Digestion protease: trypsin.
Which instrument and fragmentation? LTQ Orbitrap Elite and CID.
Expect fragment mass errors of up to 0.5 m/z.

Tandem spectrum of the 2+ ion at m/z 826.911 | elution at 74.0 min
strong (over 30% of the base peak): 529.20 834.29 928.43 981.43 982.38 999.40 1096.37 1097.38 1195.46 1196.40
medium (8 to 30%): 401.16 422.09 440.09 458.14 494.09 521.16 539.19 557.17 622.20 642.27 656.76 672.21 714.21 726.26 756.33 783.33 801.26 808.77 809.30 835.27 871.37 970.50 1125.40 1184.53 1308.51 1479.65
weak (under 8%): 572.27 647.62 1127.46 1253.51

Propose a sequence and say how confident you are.
ATTALVDFPDQEFAK
Confidence: 0.99
Next best: none

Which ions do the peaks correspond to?
y4 494.09, y5 622.20, y7 834.29, y8 981.43, y9 1096.37, y10 1195.46, y11 1308.51, b5 458.14, b6 557.17, b7 672.21, b5-H2O 440.09, b6-H2O 539.19, b8-H2O 801.26, a6 529.20, y7 iso1 835.27, y8 iso1 982.38, y9 iso1 1097.38, y10 iso1 1196.40

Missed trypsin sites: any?
Missed sites: 0.

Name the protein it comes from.
LPS-assembly lipoprotein (EHI47_10535, A0A444I4N0, Rhizobium leguminosarum), residues 130 to 144 (other genes whose proteins hold it: 4).